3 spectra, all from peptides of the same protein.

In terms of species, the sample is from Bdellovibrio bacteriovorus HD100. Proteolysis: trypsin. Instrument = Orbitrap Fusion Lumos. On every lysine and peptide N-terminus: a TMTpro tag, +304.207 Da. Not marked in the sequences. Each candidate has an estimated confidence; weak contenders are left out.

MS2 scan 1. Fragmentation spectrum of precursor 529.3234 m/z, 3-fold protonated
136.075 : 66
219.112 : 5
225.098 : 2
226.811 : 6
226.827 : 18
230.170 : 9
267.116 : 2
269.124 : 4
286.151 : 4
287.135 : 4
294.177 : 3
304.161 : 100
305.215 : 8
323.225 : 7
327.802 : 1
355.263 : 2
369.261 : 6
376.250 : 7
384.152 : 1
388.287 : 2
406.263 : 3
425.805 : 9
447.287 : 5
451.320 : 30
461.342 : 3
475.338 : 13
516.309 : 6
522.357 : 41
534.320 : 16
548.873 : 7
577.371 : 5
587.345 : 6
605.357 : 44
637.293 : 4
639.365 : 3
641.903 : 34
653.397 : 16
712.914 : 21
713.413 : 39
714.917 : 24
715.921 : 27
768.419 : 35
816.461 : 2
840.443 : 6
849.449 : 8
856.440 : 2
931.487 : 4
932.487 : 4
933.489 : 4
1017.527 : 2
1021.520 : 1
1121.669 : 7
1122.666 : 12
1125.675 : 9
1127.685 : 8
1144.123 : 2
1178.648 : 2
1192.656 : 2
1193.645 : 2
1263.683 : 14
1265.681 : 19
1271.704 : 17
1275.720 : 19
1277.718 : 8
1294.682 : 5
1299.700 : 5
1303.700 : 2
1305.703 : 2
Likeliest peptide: KLVFADER
Match probability: 0.90
Other contenders: -
Peak assignments: y2 (304.16) | y5 (637.29) | y7 (849.45) | b1 2+ (369.26) | b2 2+ (425.81) | b3 2+ (475.34) | b4 2+ (548.87) | b6 2+ (641.90) | y2-H2O (286.15) | y2-NH3 (287.14) | tag ion (305.22)

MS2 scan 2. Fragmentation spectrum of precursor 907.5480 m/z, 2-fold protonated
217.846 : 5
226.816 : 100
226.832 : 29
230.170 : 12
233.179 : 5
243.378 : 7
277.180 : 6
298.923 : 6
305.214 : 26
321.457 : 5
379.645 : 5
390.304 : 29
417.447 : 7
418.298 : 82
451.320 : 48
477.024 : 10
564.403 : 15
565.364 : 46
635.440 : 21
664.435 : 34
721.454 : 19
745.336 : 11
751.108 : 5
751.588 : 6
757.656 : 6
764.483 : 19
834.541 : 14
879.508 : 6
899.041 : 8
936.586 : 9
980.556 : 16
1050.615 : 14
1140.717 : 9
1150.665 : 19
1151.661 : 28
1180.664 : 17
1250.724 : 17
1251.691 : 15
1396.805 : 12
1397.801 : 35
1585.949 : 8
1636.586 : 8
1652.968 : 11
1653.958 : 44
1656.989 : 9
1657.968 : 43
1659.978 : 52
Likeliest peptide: IFVGLTDEALK
Match probability: 0.99
Other contenders: -
Peak assignments: y1 (451.32) | y2 (564.40) | y3 (635.44) | y4 (764.48) | y5 (879.51) | y6 (980.56) | y8 (1150.67) | y10 (1396.81) | b1 (418.30) | b2 (565.36) | b3 (664.44) | b4 (721.45) | b5 (834.54) | b7 (1050.62) | a1 (390.30) | parent-NH3 2+ (899.04) | tag ion (305.21)

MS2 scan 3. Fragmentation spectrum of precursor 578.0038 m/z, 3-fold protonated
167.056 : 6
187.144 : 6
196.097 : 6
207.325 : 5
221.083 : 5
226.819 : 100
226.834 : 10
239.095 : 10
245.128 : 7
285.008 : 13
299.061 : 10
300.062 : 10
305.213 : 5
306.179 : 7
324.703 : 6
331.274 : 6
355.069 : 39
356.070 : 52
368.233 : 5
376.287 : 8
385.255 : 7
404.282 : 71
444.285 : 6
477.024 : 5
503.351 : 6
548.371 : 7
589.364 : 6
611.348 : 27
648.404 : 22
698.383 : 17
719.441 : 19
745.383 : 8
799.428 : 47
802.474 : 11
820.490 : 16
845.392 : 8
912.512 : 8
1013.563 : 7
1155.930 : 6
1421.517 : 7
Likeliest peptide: VPFATITSPELPR
Match probability: 0.99
Other contenders: -
Peak assignments: y3 (385.26) | y5 (611.35) | y5 2+ (306.18) | y6 (698.38) | y7 (799.43) | y8 (912.51) | y9 (1013.56) | b1 (404.28) | b3 (648.40) | b4 (719.44) | b5 (820.49) | y3-NH3 (368.23) | b5-H2O (802.47) | a1 (376.29) | internal PF (245.13) | tag ion (305.21)

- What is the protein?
  Putative exonuclease (Bd3140, Q6MIL5).

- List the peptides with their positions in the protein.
  IFVGLTDEALK (475-485), VPFATITSPELPR (602-614), KLVFADER (690-697).

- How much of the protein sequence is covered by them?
  32 of 907 residues, which is 4%.